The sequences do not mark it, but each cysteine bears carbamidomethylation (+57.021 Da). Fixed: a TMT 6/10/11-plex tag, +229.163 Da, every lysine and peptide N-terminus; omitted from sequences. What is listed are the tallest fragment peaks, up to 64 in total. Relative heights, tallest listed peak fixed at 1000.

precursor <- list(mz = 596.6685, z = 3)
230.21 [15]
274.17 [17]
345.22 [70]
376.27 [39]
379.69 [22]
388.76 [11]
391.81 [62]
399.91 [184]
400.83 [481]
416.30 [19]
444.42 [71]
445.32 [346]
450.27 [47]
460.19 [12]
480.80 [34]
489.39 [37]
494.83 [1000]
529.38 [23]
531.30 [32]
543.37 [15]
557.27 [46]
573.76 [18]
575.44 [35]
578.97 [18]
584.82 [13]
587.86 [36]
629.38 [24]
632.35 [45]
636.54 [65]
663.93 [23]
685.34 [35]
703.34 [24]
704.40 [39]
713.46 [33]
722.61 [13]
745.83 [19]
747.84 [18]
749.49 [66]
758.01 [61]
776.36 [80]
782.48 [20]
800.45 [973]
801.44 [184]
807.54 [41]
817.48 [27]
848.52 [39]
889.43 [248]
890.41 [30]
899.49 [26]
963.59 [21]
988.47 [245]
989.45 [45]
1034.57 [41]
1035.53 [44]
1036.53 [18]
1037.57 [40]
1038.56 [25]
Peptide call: ADLSCLVPATSVAVR
Probability: 0.99
Mods: only the fixed ones; Calculated mass: 1786.9814 Da; Intensity explained: 79%; Protein match: Protein FAM98C (FAM98C, Q17RN3); Residues: 283-297; Observed mass: 1786.984 Da; Residues the ladder does not order: A1-L3, S4-C5
Marked peaks:
494.83 b7²⁺
800.45 y8
400.83 y8²⁺
445.32 b6²⁺
889.43 b6
988.47 b7
801.44 y8+i
776.36 b5
444.42 y4
345.22 y3
758.01 b13²⁺
450.27 y9²⁺
989.45 b7+i
632.35 y6
807.54 b14²⁺
685.34 y7-H2O
713.46 b12-H2O²⁺
531.30 y5
890.41 b6+i
899.49 y9
629.38 b10²⁺
703.34 y7
663.93 b11-H2O²⁺
529.38 b3
782.48 y8-H2O
274.17 y2

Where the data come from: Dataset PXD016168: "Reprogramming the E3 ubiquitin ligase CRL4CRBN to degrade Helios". Derived from Homo sapiens. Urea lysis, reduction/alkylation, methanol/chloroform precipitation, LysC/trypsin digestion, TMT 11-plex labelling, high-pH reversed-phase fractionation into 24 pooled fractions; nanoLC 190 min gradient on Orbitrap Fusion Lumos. The sample: run type: fraction series; strain: Jurkat; material: cells; health: T-cell acute lymphoblastic leukemia cell line; time: 4 hours; tmt channels: vehicle (DMSO) x3, ALV1 1 µM, ALV2 1 µM; fraction: 6. Protease: trypsin. Instrument: Orbitrap Fusion Lumos, CID. Expect fragment mass errors of up to 0.5 m/z.